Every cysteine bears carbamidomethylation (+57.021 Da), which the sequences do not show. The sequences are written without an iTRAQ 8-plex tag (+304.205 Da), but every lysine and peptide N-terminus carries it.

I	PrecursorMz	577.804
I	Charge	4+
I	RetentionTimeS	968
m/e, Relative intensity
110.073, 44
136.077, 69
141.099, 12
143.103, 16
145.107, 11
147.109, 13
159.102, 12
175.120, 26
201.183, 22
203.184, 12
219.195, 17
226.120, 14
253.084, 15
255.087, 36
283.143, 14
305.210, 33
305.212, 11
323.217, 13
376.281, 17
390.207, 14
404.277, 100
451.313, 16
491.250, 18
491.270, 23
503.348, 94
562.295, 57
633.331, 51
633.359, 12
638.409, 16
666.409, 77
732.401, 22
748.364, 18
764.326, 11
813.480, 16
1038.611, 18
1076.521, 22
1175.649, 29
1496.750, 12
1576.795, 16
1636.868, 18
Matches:
* VVYFPQGHSEQVAATTNR, probability 99%
Formula: C95[13C]7H158N29[15N]O31
Calculated monoisotopic mass: 2307.1914 Da
Explained intensity: 67%
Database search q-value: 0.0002
Observed mass: 2307.187 Da
Assigned peaks: 404.28 is b1; 503.35 is b2; 666.41 is b3; 136.08 is imm(Y); 562.30 is y5; 633.33 is y6; 110.07 is imm(H); 175.12 is y1; 1076.52 is y10; 732.40 is y7; 1038.61 is b6; 748.36 is y14++; 491.25 is y4; 376.28 is a1; 638.41 is a3; 813.48 is b4; 1576.80 is b11; 390.21 is y3; 226.12 is internal PQ; 305.21 is intact tag

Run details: The sample was obtained from Arachis hypogaea. Recorded for this sample: run type: fraction series; material: shell; extract: high-pH reversed-phase peptide fraction; itraq channels: mixed treatment conditions. Proteolytic enzyme: trypsin. Spectra were acquired on TripleTOF 5600.